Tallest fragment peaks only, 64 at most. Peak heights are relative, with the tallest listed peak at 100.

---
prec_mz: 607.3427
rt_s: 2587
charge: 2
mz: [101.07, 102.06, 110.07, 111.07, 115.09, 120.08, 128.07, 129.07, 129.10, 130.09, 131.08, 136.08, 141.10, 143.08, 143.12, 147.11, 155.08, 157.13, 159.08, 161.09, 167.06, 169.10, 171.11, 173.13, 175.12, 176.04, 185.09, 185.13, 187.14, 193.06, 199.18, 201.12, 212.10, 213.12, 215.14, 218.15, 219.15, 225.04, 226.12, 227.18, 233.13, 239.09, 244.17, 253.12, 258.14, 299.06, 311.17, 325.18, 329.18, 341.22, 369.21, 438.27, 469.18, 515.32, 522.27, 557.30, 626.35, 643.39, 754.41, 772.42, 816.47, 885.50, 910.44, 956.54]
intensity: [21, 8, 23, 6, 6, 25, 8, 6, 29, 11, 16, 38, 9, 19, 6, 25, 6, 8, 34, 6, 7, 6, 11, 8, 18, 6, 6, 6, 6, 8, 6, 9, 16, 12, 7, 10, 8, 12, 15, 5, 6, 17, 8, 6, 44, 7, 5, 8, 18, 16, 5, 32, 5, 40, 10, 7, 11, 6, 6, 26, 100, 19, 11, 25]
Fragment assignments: 147.11 y1, 218.15 y2, 515.32 y5, 772.42 y7, 885.50 y8, 956.54 y9, 159.08 b2, 258.14 b3, 329.18 b4, 129.10 y1-H2O, 130.09 y1-NH3, 201.12 y2-NH3, 626.35 y6-NH3, 754.41 y7-H2O, 311.17 b4-H2O, 131.08 a2, 369.21 int. PSIA, 101.07 Imm-Q, 102.06 Imm-E
Ranking: {"SAVAIEQPSIAK": "secure"}
Modifications: none; Elemental formula: C53H92N14O18; Precursor error: -0.5 ppm; Explained intensity: 39%; Bonds covered: 7 of 11; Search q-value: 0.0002; Organism: Drosophila melanogaster; Observed mass: 1212.671 Da; Stretches of unproven order: S1-A2, E6-Q7, P8-I10

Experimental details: The biological material was derived from Drosophila melanogaster. Cleavage enzyme: trypsin. Spectra were recorded on Q Exactive using HCD fragmentation.